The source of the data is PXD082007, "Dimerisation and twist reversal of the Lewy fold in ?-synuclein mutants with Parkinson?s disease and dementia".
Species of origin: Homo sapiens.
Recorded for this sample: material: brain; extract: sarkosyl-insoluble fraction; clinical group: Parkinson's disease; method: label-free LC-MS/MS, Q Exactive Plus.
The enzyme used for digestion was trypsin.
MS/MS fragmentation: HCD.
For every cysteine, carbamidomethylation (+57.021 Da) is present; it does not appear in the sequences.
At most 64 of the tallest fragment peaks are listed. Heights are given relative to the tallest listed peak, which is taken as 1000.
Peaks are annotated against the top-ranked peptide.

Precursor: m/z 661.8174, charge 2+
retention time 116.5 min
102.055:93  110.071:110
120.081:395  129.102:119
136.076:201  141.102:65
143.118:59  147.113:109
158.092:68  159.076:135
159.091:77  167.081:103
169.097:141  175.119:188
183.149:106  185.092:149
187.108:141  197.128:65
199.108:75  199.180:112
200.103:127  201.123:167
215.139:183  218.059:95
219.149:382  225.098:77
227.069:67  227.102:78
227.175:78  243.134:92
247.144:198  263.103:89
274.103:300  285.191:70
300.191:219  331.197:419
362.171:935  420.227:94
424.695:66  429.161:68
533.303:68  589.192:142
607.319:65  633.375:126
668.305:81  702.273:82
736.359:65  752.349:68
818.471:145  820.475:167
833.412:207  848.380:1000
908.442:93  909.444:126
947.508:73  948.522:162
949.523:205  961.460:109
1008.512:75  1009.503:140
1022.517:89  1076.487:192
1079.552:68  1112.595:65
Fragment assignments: 848.380 -> y7, 362.171 -> b3, 120.081 -> immonium F, 219.149 -> a2, 247.144 -> b2, 1076.487 -> y9, 589.192 -> internal PSDEC, 129.102 -> y1-H2O, 961.460 -> y8, 147.113 -> y1, 420.227 -> y3, 102.055 -> immonium E, 702.273 -> internal PSDECI, 429.161 -> internal PSDE, 424.695 -> y7++
Peptide: VFDIPSDECIK
Estimated confidence: 0.99
Mods: only the fixed ones | Molecular formula: C58H91N13O20S | Backbone bonds with an ion: 5 of 10 | Species: Homo sapiens | Precursor neutral mass: 1321.620 Da | Order not shown by the fragments: V1-F2, P5-E8, C9-I10